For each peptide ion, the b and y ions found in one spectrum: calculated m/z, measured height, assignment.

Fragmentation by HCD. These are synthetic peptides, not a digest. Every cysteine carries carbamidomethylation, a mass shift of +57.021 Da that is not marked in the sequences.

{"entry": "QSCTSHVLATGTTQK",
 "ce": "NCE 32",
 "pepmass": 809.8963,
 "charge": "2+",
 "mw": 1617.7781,
 "mz": [147.113, 216.098, 275.171, 376.129, 376.219, 477.267, 528.296, 534.288, 635.336, 702.351, 706.373, 745.867, 800.336, 819.457, 913.420, 918.525, 984.457, 1055.584, 1142.616, 1243.664, 1403.695],
 "i": [269, 99, 199, 61, 329, 87, 110, 344, 506, 206, 727, 291, 390, 999, 211, 387, 113, 466, 347, 267, 78],
 "ann": ["y1", "b2", "y2", "b3", "y3", "y4", "y10(2+)", "y5", "y6", "y13(2+)", "y7", "y14(2+)", "b7", "y8", "b8", "y9", "b9", "y10", "y11", "y12", "y13"]}

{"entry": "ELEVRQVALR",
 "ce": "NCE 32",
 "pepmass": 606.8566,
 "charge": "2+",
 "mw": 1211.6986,
 "mz": [175.119, 243.134, 288.203, 359.240, 371.738, 372.177, 421.272, 427.740, 458.309, 463.259, 485.793, 542.335, 586.367, 627.346, 755.405, 854.473, 925.510, 1038.594],
 "i": [599, 110, 54, 125, 20, 70, 999, 16, 94, 12, 36, 573, 234, 60, 49, 67, 195, 298],
 "ann": ["y1", "b2", "y2", "y3", "y6(2+)", "b3", "y7(2+)", "b7(2+)", "y4", "b8(2+)", "y8(2+)", "y9(2+)", "y5", "b5", "b6", "b7", "b8", "b9"]}

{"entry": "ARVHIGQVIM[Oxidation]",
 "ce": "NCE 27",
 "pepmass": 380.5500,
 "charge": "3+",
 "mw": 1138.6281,
 "mz": [166.053, 228.146, 232.640, 279.137, 289.182, 317.693, 327.214, 381.722, 431.256, 464.273, 487.798, 577.357, 634.378, 762.437, 861.505],
 "i": [445, 7, 41, 37, 23, 46, 11, 999, 360, 218, 13, 42, 77, 151, 90],
 "ann": ["y1", "b2", "b4(2+)", "y2", "b5(2+)", "b6(2+)", "b3", "b7(2+)", "b8(2+)", "b4", "b9(2+)", "b5", "b6", "b7", "b8"]}

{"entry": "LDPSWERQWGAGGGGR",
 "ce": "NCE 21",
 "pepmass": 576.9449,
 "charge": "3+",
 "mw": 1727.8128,
 "mz": [229.118, 403.205, 474.242, 506.746, 531.263, 565.776, 599.282, 599.786, 628.296, 658.816, 663.815, 702.332, 717.343, 750.858, 808.372],
 "i": [247, 101, 46, 12, 144, 110, 14, 51, 22, 149, 18, 109, 15, 999, 92],
 "ann": ["b2", "y5", "y6", "b8(2+)", "y7", "y11(2+)", "b5", "b9(2+)", "b10(2+)", "y12(2+)", "b11(2+)", "y13(2+)", "y8", "y14(2+)", "y15(2+)"]}

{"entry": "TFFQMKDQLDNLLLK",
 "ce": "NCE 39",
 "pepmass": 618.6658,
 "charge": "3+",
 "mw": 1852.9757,
 "mz": [147.113, 187.144, 249.123, 260.197, 373.281, 392.197, 396.192, 486.365, 600.408, 665.874, 783.386, 956.578, 1071.604, 1199.699, 1330.740],
 "i": [999, 60, 854, 897, 332, 77, 62, 118, 246, 110, 61, 102, 429, 126, 128],
 "ann": ["y1", "y3(2+)", "b2", "y2", "y3", "b6(2+)", "b3", "y4", "y5", "y11(2+)", "b6", "y8", "y9", "y10", "y11"]}

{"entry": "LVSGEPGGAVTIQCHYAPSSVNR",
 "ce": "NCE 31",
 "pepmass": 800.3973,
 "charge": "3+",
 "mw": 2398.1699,
 "mz": [175.119, 213.160, 289.162, 300.192, 330.177, 357.213, 475.262, 486.256, 515.757, 562.294, 595.772, 659.347, 659.802, 716.344, 730.384, 766.867, 816.402, 851.920, 880.431, 893.448, 908.942, 957.468, 1030.506, 1050.500, 1094.016, 1190.537, 1318.596, 1431.680, 1532.727],
 "i": [51, 208, 35, 47, 9, 26, 24, 65, 25, 10, 11, 427, 13, 43, 245, 131, 102, 51, 102, 163, 137, 999, 121, 46, 174, 142, 188, 70, 123],
 "ann": ["y1", "b2", "y2", "b3", "y6(2+)", "b4", "y4", "b5", "y9(2+)", "y5", "y10(2+)", "y6", "y11(2+)", "y12(2+)", "y7", "y13(2+)", "y14(2+)", "y15(2+)", "y16(2+)", "y8", "y17(2+)", "y18(2+)", "y9", "y20(2+)", "y21(2+)", "y10", "y11", "y12", "y13"]}

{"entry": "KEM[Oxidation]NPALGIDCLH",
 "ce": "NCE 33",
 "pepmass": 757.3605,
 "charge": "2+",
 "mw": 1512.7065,
 "mz": [156.077, 258.145, 269.161, 344.160, 400.702, 405.180, 429.191, 485.755, 498.253, 519.223, 543.268, 544.218, 555.274, 616.276, 657.302, 687.313, 714.324, 800.397, 827.408, 857.419, 898.445, 970.503, 995.498, 1085.530, 1109.541, 1245.560, 1256.576, 1358.644],
 "i": [999, 34, 134, 8, 5, 78, 121, 4, 24, 46, 10, 118, 4, 5, 34, 33, 177, 53, 87, 37, 36, 17, 150, 25, 20, 12, 6, 12],
 "ann": ["y1", "b2", "y2", "b6(2+)", "b7(2+)", "b3", "y3", "b9(2+)", "y9(2+)", "b4", "b10(2+)", "y4", "y10(2+)", "b5", "y5", "b6", "y6", "b7", "y7", "b8", "y8", "b9", "y9", "b10", "y10", "b11", "y11", "b12"]}

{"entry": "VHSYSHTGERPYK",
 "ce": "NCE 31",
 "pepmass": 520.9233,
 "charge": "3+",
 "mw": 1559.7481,
 "mz": [147.113, 237.135, 356.164, 425.725, 537.770, 563.330, 662.818, 731.347, 749.394, 850.442],
 "i": [113, 762, 64, 57, 73, 72, 999, 158, 299, 265],
 "ann": ["y1", "b2", "b6(2+)", "y7(2+)", "y9(2+)", "y4", "y11(2+)", "y12(2+)", "y6", "y7"]}

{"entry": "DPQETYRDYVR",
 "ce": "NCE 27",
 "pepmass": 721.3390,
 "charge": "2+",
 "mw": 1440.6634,
 "mz": [175.119, 437.251, 470.188, 486.749, 552.278, 615.299, 634.283, 663.826, 890.400, 1005.427, 1267.559],
 "i": [24, 32, 5, 11, 3, 7, 3, 999, 13, 20, 12],
 "ann": ["y1", "y3", "b4", "y7(2+)", "y4", "y9(2+)", "b10(2+)", "y10(2+)", "b7", "b8", "b10"]}

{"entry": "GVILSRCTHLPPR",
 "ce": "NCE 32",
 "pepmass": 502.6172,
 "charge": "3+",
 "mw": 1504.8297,
 "mz": [157.097, 175.119, 270.181, 272.172, 369.224, 482.309, 512.771, 518.777, 562.293, 569.313, 618.835, 666.366, 675.377, 887.477, 1024.536],
 "i": [131, 381, 133, 62, 619, 167, 121, 33, 388, 32, 941, 55, 999, 113, 31],
 "ann": ["b2", "y1", "b3", "y2", "y3", "y4", "b9(2+)", "y8(2+)", "y9(2+)", "b10(2+)", "y10(2+)", "b12(2+)", "y11(2+)", "b8", "b9"]}

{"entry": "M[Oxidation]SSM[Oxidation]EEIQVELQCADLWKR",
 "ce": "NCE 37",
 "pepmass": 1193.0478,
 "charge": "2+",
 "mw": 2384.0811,
 "mz": [175.119, 235.075, 303.214, 322.107, 489.293, 598.185, 602.377, 717.404, 948.472, 1076.531, 1189.615, 1318.657, 1417.726, 1545.784, 1658.868],
 "i": [714, 595, 162, 154, 211, 130, 999, 118, 313, 326, 591, 642, 581, 550, 358],
 "ann": ["y1", "b2", "y2", "b3", "y3", "b5", "y4", "y5", "y7", "y8", "y9", "y10", "y11", "y12", "y13"]}